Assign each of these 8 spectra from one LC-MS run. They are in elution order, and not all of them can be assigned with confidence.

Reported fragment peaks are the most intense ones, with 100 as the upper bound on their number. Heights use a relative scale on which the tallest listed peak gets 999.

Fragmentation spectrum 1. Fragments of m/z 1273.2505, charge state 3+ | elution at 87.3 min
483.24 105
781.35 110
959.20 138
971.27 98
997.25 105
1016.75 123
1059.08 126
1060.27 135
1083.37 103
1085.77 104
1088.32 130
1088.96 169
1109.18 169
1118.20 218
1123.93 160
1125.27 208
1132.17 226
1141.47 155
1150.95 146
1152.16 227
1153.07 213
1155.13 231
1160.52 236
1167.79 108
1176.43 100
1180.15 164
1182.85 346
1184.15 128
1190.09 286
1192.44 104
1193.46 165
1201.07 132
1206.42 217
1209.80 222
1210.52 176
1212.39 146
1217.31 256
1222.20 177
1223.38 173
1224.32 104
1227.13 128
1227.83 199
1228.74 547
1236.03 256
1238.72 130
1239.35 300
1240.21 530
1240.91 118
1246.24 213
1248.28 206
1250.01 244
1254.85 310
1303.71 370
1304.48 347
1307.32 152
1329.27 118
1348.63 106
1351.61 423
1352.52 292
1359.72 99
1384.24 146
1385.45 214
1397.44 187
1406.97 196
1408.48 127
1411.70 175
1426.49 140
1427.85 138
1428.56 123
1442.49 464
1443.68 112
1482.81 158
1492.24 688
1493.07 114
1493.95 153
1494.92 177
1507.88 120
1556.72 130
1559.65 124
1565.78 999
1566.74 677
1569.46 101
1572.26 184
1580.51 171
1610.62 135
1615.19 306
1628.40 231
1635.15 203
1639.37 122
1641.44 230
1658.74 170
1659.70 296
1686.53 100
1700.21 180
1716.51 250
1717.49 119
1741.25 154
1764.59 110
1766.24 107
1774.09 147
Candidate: SGQNNSVFTLYELTSGEDTEDEEFHGLDEATLLR as its M+1 isotope
Confidence: favoured, 75%
Matched peaks: y27^2 = 1565.78, y26^2 = 1492.24, y23^2 = 1303.71, y21^2 = 1182.85, y28^2 = 1615.19, y22^2 = 1239.35, y20^2 = 1132.17, y24^2 = 1385.45, b11-H2O = 1193.46, y18^2 = 1060.27, b5-H2O = 483.24

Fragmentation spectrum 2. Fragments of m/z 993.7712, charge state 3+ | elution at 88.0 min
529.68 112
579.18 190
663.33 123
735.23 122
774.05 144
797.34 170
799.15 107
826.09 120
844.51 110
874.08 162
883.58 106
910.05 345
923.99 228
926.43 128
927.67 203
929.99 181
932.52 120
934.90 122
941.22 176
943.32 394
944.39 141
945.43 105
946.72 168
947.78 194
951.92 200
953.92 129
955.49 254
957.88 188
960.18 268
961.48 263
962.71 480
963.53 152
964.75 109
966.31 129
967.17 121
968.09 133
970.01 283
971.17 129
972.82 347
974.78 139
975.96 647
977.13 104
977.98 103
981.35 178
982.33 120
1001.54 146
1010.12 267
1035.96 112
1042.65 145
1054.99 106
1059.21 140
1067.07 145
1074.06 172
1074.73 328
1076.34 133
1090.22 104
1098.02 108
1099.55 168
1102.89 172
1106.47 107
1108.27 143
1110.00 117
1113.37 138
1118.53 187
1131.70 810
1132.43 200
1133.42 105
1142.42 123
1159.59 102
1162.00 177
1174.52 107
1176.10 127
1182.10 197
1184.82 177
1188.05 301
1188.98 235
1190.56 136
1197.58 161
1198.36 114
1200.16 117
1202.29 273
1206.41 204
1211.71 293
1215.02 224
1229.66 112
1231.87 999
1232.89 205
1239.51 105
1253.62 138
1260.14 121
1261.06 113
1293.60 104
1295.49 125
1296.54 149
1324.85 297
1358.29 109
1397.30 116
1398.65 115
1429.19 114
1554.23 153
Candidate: ASGDGESLDEDSEFTLASDFEIGHFFR as its M+1 isotope
Confidence: outside chance, 30%
Matched peaks: y21^2 = 1231.87, y19^2 = 1131.70, y20^2 = 1188.05, y23^2 = 1324.85, b10 = 961.48, y16^2 = 951.92, y18^2 = 1074.06, b11 = 1076.34, y5 = 663.33

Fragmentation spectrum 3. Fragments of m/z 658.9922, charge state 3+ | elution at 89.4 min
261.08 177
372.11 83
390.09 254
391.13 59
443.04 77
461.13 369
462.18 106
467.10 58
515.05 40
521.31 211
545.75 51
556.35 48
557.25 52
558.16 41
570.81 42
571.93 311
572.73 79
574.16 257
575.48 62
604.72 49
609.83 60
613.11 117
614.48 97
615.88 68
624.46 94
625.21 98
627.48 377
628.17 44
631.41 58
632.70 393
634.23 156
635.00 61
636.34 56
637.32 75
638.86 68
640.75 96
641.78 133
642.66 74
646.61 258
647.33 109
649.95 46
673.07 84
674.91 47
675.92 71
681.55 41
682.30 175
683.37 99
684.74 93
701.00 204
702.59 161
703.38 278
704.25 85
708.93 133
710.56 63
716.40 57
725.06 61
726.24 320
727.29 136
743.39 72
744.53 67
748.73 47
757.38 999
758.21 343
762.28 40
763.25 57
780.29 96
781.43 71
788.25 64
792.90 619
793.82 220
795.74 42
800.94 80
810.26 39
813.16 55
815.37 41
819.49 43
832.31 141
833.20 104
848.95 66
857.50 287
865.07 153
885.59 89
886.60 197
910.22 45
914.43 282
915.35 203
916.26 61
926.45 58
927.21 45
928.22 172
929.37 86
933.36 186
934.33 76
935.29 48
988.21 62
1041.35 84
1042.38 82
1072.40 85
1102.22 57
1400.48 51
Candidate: NLQQEISDLTEQ[Deamidated]IAEGGK as its M+1 isotope
Confidence: probable, 90%
Matched peaks: b13^2 = 757.38, b14^2 = 792.90, b11-H2O^2 = 627.48, y5 = 461.13, b6 = 726.24, b10^2 = 571.93, b15^2 = 857.50, b17^2 = 914.43, y7 = 703.38, y6 = 574.16, y4 = 390.09, b9^2 = 521.31, b12^2 = 701.00, y9 = 933.36, y3 = 261.08, b8 = 928.22, y8 = 832.31, b6 M+1 = 727.29, b5 = 613.11, y5 M+1 = 462.18, y12^2 = 625.21, b8 M+1 = 929.37, y7 M+1 = 704.25, b9 = 1041.35, y4-H2O = 372.11, y15-H2O^2 = 800.94, y9 M+1 = 934.33, y4 M+1 = 391.13, b11^2 = 636.34, y6-NH3 = 557.25, b12 = 1400.48, y8-NH3 = 815.37

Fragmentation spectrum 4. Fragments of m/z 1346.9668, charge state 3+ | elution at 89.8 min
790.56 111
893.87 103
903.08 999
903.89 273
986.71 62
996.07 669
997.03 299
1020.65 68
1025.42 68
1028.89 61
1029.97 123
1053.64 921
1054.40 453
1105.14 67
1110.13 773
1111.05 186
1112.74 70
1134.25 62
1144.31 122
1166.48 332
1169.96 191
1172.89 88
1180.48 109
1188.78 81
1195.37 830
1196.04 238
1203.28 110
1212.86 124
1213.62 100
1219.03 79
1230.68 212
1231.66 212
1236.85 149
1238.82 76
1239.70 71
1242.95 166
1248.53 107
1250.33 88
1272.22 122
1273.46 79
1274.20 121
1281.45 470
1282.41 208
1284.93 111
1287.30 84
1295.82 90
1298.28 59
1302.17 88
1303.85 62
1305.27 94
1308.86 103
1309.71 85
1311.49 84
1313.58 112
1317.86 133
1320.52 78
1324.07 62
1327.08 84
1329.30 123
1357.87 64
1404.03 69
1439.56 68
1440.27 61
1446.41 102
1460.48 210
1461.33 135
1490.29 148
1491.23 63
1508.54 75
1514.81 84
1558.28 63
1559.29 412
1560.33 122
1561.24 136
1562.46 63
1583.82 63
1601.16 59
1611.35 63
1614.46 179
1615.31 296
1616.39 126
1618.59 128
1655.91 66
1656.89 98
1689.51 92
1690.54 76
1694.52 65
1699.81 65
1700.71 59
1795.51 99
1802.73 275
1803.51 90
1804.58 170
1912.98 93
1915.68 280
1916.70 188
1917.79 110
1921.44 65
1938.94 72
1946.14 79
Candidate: QAIDDDC[Carbamidomethyl]NQTGQMTAGLLDWPQGTFASQVTLEGDKVK as its M+1 isotope
Confidence: uncertain, 40%
Runners-up: QAIDDDC[Carbamidomethyl]NQTGQ[Deamidated]MTAGLLDWPQGTFASQVTLEGDKVK (outside chance, 35%); Q[Deamidated]AIDDDC[Carbamidomethyl]NQTGQMTAGLLDWPQGTFASQVTLEGDKVK (outside chance, 5%)
Matched peaks, taking the likeliest candidate: y17^2 = 903.08, y19^2 = 1053.64, y22^2 = 1195.37, y20^2 = 1110.13, y18^2 = 996.07, y24^2 = 1281.45, y21^2 or b21^2 = 1166.48, b17-NH3 = 1802.73, b13-NH3 = 1460.48, b13-NH3 M+1 = 1461.33, y15^2 = 790.56, y27^2 = 1439.56

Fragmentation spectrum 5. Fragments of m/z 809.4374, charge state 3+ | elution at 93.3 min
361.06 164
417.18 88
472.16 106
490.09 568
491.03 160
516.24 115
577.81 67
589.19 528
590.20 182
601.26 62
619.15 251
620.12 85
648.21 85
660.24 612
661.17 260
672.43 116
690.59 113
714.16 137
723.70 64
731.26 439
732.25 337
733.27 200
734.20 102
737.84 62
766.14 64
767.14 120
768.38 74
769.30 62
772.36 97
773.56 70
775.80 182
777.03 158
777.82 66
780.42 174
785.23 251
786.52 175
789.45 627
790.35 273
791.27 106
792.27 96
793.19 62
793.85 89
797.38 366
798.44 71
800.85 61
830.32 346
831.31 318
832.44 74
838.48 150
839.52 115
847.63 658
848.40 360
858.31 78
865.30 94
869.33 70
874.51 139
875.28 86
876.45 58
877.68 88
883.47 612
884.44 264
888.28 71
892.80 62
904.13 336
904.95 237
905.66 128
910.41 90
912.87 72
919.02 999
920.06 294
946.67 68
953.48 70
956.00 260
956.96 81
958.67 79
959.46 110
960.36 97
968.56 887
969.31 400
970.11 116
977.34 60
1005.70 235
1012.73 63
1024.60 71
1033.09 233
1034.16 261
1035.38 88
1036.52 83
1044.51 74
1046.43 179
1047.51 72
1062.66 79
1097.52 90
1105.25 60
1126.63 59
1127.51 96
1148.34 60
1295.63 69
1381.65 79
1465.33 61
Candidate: LLQYADALEHLLSTGQ[Deamidated]GVVLER
Confidence: probable, 85%
Matched peaks: b5 = 589.19, b18^2 = 956.00, b14^2 = 785.23, b19^2 = 1005.70, b5 M+1 = 590.20, y10 = 1046.43, y6 = 672.43, y4 = 516.24, y9 = 959.46, y3 = 417.18, y8 = 858.31, y10 M+1 = 1047.51, b10^2 = 577.81

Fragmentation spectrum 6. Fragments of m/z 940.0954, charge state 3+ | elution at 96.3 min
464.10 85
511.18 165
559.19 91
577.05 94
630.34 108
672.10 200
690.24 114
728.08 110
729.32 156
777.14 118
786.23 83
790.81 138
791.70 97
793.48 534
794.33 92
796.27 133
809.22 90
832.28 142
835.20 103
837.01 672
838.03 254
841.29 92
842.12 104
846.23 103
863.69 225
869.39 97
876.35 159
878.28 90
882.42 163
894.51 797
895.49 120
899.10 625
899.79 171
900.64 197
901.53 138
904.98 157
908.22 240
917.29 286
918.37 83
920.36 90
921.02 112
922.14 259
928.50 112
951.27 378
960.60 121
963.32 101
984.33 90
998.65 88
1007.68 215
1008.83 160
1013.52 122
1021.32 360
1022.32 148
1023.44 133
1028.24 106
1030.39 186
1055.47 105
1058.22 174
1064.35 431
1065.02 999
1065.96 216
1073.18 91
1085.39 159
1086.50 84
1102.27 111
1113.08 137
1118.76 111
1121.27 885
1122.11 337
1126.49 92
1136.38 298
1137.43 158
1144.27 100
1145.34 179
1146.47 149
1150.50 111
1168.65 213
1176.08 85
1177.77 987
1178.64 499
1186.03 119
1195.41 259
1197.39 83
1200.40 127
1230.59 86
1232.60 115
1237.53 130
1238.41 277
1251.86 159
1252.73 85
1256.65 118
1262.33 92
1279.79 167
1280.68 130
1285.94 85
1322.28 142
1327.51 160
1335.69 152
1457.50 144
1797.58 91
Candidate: LDWSHN[Deamidated]FTNMLGYTDPQFTELMR as its M+1 isotope
Confidence: favoured, 70%
Runners-up: LDWSHNFTN[Deamidated]MLGYTDPQFTELMR as its M+1 isotope (outside chance, 15%)
Matched peaks, taking the likeliest candidate: b15^2 = 899.10, y8 = 1021.32, y9 = 1136.38, y9 M+1 = 1137.43, y12^2 = 729.32, y8 M+1 = 1022.32, y12 = 1457.50, b22^2 = 1322.28, b13^2 = 790.81, y6 = 796.27, y10 = 1237.53, b20^2 = 1200.40, b21^2 = 1256.65, b14^2 = 841.29, b8-H2O = 984.33, y13^2 = 786.23

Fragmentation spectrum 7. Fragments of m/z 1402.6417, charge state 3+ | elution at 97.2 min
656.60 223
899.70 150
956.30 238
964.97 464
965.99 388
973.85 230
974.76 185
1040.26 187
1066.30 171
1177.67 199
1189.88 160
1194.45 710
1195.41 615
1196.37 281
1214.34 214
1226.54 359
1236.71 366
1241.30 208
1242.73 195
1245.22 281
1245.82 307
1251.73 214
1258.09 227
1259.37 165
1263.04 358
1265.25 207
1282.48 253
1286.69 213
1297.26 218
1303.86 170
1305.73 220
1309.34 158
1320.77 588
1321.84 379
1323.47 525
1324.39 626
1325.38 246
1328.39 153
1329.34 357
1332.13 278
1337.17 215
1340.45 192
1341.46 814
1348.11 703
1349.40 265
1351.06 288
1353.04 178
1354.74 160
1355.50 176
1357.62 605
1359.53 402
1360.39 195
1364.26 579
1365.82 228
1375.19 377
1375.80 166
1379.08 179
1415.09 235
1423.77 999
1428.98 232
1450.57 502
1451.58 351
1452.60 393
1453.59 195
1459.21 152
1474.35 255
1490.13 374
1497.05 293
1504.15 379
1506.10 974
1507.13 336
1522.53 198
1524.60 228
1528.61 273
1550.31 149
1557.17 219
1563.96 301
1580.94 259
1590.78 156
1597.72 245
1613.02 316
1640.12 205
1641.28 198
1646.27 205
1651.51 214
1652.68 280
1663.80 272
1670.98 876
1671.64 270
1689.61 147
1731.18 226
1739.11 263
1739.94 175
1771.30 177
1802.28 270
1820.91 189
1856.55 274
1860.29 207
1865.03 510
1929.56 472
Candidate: DYWTYHGSFTTPPCEECIVWLLLKEPMTVSSDQMAK
Confidence: probable, 90%
Matched peaks: b11-H2O = 1341.46, y11 = 1194.45, y11 M+1 = 1195.41, y35^3 = 1364.26, y12 = 1323.47, b32^2 = 1865.03, b33^2 = 1929.56, b11 = 1359.53, b28^2 = 1671.64, y31^2 = 1739.11, y32^3 = 1214.34, b21^2 = 1265.25, b11 M+1 = 1360.39, y32^2 = 1820.91, y28^3 or b18^2 = 1066.30, y24^2 = 1375.80

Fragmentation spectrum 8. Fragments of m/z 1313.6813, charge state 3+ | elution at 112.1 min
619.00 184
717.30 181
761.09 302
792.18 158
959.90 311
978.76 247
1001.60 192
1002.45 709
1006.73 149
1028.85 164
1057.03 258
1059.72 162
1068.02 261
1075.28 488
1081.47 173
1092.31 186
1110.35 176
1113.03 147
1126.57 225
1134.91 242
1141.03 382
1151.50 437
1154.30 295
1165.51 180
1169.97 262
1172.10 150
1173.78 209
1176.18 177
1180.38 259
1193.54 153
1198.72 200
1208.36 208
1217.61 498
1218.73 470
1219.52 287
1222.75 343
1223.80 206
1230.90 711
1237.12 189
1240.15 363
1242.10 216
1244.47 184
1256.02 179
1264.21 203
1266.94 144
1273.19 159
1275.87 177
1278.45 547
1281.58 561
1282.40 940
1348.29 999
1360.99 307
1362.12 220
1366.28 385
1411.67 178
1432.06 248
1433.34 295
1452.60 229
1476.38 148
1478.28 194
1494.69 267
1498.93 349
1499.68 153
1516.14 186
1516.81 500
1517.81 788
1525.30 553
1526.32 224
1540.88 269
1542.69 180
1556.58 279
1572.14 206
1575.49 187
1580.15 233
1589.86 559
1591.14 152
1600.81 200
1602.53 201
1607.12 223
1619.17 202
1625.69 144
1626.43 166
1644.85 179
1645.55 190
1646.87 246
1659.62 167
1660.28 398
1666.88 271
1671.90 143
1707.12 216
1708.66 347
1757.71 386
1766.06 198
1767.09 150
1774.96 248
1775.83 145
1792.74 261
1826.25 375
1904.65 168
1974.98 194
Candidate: FEAPEALFQPHLINVEGVGVAELLFN[Deamidated]TIQAADIDTR
Confidence: outside chance, 20%
Runners-up: FEAPEALFQ[Deamidated]PHLINVEGVGVAELLFNTIQAADIDTR (outside chance, 10%); FEAPEALFQPHLINVEGVGVAELLFNTIQAADIDTR as its M+1 isotope (outside chance, 5%); FEAPEALFQPHLINVEGVGVAELLFNTIQ[Deamidated]AADIDTR (outside chance, 5%)
Matched peaks, taking the likeliest candidate: y28^2 = 1517.81, b23^2 = 1230.90, y9 = 1002.45, b29^2 = 1589.86, b28-H2O^2 = 1516.81, b25^2 = 1360.99, y7 = 761.09, b33^2 or y16-NH3 = 1774.96, b33-H2O^2 = 1766.06, b21^2 = 1110.35, b30^2 = 1625.69

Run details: Digested with trypsin. Precursors were fragmented using CID. Fragments were measured at unit resolution, so match them within 0.5 m/z.